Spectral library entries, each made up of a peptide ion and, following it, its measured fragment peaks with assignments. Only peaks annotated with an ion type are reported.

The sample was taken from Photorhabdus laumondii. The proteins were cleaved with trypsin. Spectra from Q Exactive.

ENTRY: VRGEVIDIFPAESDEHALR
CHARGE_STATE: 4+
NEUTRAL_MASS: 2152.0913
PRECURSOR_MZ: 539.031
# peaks
169.097=17 int. PA
173.092=3 int. AE-28
175.119=10 y1
185.165=3 int. VI-28
201.087=3 int. AE
201.124=15 int. EV-28
213.160=2 int. VI
217.134=4 int. FP-28
229.118=9 int. EV
233.165=3 int. IF-28
245.130=3 int. FP
248.654=3 y4(2+)
261.160=1 int. IF
288.204=4 y2
298.140=8 int. PAE
304.168=3 y5-18(2+)
313.174=3 y5(2+)
327.700=1 b6(2+)
359.240=7 y3
375.516=21 y10(3+)
385.171=2 int. PAES
385.215=5 b7(2+)
414.202=5 y7(2+)
424.539=2 y11(3+)
442.241=8 b4
469.720=7 y8-18(2+)
478.725=7 y8(2+)
489.265=5 int. IDIF
496.300=9 y4
500.199=5 int. PAESD
513.318=4 a5
514.245=19 y9(2+)
514.314=1 a5 iso1
541.310=24 b5
553.764=5 y10-18(2+)
562.771=79 y10(2+)
625.343=10 y5
636.304=12 y11(2+)
654.397=7 b6
740.372=7 y6
769.421=100 b7
827.401=25 y7
854.519=1 a8
882.505=38 b8
956.445=26 y8
1009.463=1 y9-18
1027.482=25 y9
1124.533=7 y10
Reliability: confident, 99%

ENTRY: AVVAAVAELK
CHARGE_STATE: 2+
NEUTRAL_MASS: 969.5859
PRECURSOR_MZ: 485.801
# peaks
72.082=71 imm V
86.097=3 imm L/I
129.103=2 y1-18
143.118=100 a2
147.113=5 y1
171.113=89 b2
171.148=4 int. VV-28
199.145=2 int. VV
201.087=2 int. AE
242.150=12 int. VAA
242.186=1 a3
260.197=12 y2
270.182=16 b3
300.156=4 int. VAE
313.188=5 int. AAVA
313.224=3 a4
314.171=2 int. AEL
341.219=6 b4
371.189=4 int. AVAE
371.235=4 y3-18
389.240=6 y3
412.254=4 b5
413.241=2 int. VAEL
460.278=14 y4
559.346=11 y5
630.383=33 y6
701.420=45 y7
800.488=36 y8
Reliability: confident, 99%